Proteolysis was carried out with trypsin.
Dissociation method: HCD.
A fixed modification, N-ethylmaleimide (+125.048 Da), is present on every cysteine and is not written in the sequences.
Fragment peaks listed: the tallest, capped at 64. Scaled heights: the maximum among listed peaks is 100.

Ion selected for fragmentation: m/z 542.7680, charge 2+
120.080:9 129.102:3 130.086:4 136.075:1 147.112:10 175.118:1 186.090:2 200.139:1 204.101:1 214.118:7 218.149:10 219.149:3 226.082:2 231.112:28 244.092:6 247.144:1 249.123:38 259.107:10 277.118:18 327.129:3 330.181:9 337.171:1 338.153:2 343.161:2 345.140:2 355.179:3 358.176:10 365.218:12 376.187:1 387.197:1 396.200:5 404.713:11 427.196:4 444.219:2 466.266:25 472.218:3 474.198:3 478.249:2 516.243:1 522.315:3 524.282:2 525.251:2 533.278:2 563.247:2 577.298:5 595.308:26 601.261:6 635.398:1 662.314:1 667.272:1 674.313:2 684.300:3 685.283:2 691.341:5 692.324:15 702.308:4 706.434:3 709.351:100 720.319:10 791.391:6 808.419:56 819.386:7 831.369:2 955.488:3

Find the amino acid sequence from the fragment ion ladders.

The precursor appears at m/z 542.7680 with charge 2+; its neutral mass is 1083.521 Da.

Reading from the C-terminal end, the y series starts at water plus a proton (19.018):
y1 147.112: +128.094 = K
y2 218.149: +71.037 = A
y3 365.218: +147.069 = F
y4 466.266: +101.048 = T
y5 595.308: +129.042 = E
y6 709.351: +114.043 = N
y7 808.419: +99.068 = V
y8 955.488: +147.069 = F
Gap between the last y ion and the whole peptide (MH+): 129.04 = E

In the b series, reading runs from the N-terminus and begins at a proton (1.007):
b2 277.118: +276.111 = possibly E + F (order not shown)
b3 376.187: +99.069 = V
b 720.319: +344.132 = residues left unassigned
From the end of the b ladder to the whole peptide (MH+, less water): 346.20 = residues left unassigned

The matched peptide is EFVNETFAK, calculated mass 1083.524 Da.

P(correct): 99%
Matched peaks:
- F immonium, 120.080
- y1-H2O, 129.102
- y1-NH3, 130.086
- y1, 147.112
- y2-H2O, 200.139
- VN internal, 214.118
- y2, 218.149
- FV-CO internal, 219.149
- NE-H2O internal, 226.082
- NE internal, 244.092
- FV internal, 247.144
- a2, 249.123
- b2-H2O, 259.107
- b2, 277.118
- NET-H2O internal, 327.129
- VNE internal, 343.161
- NET internal, 345.140
- y6^2+, 355.179
- b3-H2O, 358.176
- y3, 365.218
- b3, 376.187
- y7-NH3^2+, 396.200
- y7^2+, 404.713
- y4, 466.266
- b4-H2O, 472.218
- y8^2+, 478.249
- y5-H2O, 577.298
- y5, 595.308
- b5-H2O, 601.261
- y6-H2O, 691.341
- y6-NH3, 692.324
- b6-H2O, 702.308
- y6, 709.351
- b6, 720.319
- y7-NH3, 791.391
- y7, 808.419
- y8, 955.488